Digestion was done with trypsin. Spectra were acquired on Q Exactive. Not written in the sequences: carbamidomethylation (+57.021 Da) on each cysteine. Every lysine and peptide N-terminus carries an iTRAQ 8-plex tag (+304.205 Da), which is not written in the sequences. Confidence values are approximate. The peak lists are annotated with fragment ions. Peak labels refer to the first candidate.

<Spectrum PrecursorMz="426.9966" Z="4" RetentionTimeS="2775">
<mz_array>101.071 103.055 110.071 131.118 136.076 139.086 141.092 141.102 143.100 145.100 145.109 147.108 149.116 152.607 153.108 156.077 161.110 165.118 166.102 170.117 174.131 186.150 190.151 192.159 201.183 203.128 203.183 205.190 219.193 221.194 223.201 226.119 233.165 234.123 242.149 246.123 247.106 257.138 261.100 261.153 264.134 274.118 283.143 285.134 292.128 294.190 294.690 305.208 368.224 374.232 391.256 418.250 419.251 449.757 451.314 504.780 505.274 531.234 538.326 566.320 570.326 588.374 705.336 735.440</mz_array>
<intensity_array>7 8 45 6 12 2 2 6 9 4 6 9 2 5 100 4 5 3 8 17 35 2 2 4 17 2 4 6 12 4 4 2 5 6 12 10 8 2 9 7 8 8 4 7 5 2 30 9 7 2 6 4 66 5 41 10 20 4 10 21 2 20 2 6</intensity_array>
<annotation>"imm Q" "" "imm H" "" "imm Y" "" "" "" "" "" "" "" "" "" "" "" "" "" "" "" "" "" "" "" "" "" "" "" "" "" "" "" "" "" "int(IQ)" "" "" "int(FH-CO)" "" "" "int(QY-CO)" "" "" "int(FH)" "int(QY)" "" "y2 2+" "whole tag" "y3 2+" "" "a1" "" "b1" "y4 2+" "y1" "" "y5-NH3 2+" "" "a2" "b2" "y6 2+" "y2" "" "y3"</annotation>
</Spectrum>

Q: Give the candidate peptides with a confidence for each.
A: NFIQYFHK [very high]

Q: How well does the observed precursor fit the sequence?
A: With a calculated m/z of 426.9975, the error comes to -2.1 ppm.

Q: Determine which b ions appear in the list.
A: b1 and b2.

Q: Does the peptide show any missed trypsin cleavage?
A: Zero missed sites.

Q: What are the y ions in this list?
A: y1, y2, y3, y4 and y6.